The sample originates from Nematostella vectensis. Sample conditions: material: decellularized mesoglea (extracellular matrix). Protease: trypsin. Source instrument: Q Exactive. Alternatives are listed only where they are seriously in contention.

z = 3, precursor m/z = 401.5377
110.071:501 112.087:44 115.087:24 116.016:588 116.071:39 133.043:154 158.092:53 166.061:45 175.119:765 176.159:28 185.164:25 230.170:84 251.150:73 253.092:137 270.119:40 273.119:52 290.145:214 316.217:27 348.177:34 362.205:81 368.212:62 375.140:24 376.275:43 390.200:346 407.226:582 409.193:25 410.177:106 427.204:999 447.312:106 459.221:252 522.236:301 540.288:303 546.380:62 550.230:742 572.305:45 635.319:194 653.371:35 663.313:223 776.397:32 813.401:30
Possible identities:
* [TMT6plex]-C[Carbamidomethyl]C[Carbamidomethyl]LIHDR (confident, 99%)
Precursor error: +1.1 ppm | Cleavages seen: 6 of 6 | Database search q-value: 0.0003 | From protein: Phospholipase A2-like central domain-containing protein (NEMVEDRAFT_v1g106450, A7S6H4) | Taxon: Nematostella vectensis | Observed mass: 1201.591 Da | Order not fixed by the main ion series: none
Peak assignments:
- imm. H, 110.071
- imm. R-NH3, 112.087
- imm. C(cam), 133.043
- y1-NH3, 158.092
- y1, 175.119
- cleaved tag, 230.170
- int IH, 251.150
- int HD, 253.092
- y2-NH3, 273.119
- y2, 290.145
- a1, 362.205
- b1, 390.200
- y3-H2O, 409.193
- y3-NH3, 410.177
- y3, 427.204
- a2, 522.236
- y4, 540.288
- b2, 550.230
- a3, 635.319
- y5, 653.371
- b3, 663.313
- b4, 776.397
- y6, 813.401